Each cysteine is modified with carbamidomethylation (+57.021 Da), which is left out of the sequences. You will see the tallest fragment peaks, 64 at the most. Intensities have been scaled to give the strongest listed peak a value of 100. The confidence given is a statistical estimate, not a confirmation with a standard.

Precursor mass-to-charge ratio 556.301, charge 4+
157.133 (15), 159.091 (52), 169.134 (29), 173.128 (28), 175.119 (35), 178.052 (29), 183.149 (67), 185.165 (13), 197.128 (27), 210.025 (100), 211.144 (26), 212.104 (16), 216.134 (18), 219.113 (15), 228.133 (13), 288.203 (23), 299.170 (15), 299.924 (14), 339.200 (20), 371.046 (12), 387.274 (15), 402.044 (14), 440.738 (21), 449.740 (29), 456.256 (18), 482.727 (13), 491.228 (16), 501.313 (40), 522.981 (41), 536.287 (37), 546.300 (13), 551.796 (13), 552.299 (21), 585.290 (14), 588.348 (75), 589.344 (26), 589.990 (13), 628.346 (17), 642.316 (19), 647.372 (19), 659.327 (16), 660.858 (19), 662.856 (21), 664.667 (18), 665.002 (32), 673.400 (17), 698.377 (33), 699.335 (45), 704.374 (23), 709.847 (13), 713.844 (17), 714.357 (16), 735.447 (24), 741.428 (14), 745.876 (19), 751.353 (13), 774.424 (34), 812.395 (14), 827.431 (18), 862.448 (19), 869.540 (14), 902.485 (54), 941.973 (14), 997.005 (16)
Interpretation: IARDEGGKAFFKGAWSNVLR
Assignment confidence: confident, 99%
Backbone bonds with an ion: 13 of 19 | Organism: Homo sapiens | Neutral mass: 2221.175 Da | Order not fixed by the main ion series: I1-D4, F10-K12, G13-A14
Peak annotations: 157.13 a2, 159.09 imm. W, 175.12 y1, 288.20 y2, 387.27 y3, 440.74 b9-H2O(2+), 449.74 b9(2+), 456.26 b4, 501.31 y4, 551.80 precursor-H2O(4+), 585.29 b5, 588.35 y5, 642.32 b6, 660.86 b12(2+), 662.86 y11(2+), 698.38 y12(2+), 699.34 b7, 774.42 y6, 827.43 b8, 902.49 y8

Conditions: Species listed for the study: Homo sapiens and Mus musculus. Protease used: trypsin. Data were collected on Q Exactive.